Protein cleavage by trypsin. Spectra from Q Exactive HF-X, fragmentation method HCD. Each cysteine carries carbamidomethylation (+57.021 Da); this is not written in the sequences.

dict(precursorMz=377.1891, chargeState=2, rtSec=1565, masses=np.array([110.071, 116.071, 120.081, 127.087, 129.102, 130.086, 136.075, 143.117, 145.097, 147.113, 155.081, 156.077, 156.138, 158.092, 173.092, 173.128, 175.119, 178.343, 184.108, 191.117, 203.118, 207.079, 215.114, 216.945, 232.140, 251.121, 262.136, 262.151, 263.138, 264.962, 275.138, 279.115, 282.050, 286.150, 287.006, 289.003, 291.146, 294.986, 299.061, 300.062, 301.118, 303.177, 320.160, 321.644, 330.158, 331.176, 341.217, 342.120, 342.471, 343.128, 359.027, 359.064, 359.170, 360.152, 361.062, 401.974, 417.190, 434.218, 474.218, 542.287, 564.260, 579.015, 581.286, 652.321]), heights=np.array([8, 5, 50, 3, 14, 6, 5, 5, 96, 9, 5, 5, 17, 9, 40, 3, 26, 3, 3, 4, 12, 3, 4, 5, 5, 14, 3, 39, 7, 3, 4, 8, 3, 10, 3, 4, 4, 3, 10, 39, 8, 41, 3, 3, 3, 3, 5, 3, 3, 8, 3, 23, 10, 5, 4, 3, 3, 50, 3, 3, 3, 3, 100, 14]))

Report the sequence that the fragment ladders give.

The precursor ion at m/z 377.1891 carries charge 2+, so its neutral mass is 752.364 Da.

Starting from water plus a proton (19.018), the y series reads from the C-terminus:
y1 175.119: +156.101 = R
y2 232.140: +57.021 = G
y3 303.177: +71.037 = A
y4 434.218: +131.041 = M
y5 581.286: +147.068 = F
y6 652.321: +71.035 = A
End of the y ladder to MH+: 101.05 = T

b-ion series, N-terminus onward, starting at 1.007 (a proton):
b2 173.092: +172.085 = perhaps A + T (order unknown)
b3 320.160: +147.068 = F

So the match is TAFMAGR, and its mass works out to 752.364 Da.

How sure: 0.99
Ion assignments: 581.286 = y5, 145.097 = a2, 120.081 = immonium F, 434.218 = y4, 303.177 = y3, 173.092 = b2, 175.119 = y1, 652.321 = y6, 251.121 = internal FM-CO, 286.150 = y3-NH3, 158.092 = y1-NH3, 279.115 = internal FM, 232.140 = y2, 155.081 = b2-H2O, 291.146 = y5 2+, 215.114 = y2-NH3, 320.160 = b3, 564.260 = y5-NH3, 417.190 = y4-NH3